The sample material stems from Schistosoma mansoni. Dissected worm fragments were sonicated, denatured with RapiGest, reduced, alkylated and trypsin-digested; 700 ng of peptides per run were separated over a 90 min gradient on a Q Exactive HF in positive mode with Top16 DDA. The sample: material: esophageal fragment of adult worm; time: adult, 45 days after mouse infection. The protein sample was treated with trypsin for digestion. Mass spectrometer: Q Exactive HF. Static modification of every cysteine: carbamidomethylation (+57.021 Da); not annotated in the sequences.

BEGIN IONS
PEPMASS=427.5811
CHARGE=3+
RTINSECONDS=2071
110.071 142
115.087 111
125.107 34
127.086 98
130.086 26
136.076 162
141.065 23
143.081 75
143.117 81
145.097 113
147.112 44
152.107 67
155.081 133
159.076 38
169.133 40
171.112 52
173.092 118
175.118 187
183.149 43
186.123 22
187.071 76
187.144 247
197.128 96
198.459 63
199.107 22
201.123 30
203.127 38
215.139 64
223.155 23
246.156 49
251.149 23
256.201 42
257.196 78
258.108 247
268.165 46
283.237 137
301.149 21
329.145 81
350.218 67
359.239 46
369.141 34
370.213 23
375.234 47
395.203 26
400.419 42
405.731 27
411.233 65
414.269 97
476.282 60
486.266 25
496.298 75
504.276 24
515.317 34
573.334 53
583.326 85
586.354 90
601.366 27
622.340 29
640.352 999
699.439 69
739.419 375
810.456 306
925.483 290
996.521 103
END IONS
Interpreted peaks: y1 (175.118) | y3 (375.234) | y4 (476.282) | y5 (573.334) | b3 (350.218) | immonium H (110.071)
Possible peptides:
1. IVHIGTSPTISR (0.90)
Molecular formula: C56H97N17O17 | Monoisotopic mass: 1279.7248 Da | Precursor mass error: -2.6 ppm | Cleavages seen: 5 of 11 | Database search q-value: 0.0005 | Protein match: Putative lim domain (A0A3Q0KQT0) | Protein positions: 129-140 | Protein's organism: Schistosoma mansoni | Precursor neutral mass: 1279.721 Da | Order taken from the database: I1-H3, I4-S7, I10-S11
Further peaks fit a co-eluting peptide: LTAADAVGSHIAR (3+, m/z 427.90): b2 (215.139) | y2 (246.156) | y3 (359.239) | y4 (496.298) | y5 (583.326) | y6 (640.352) | y7 (739.419) | y8 (810.456) | y9 (925.483) | y10 (996.521)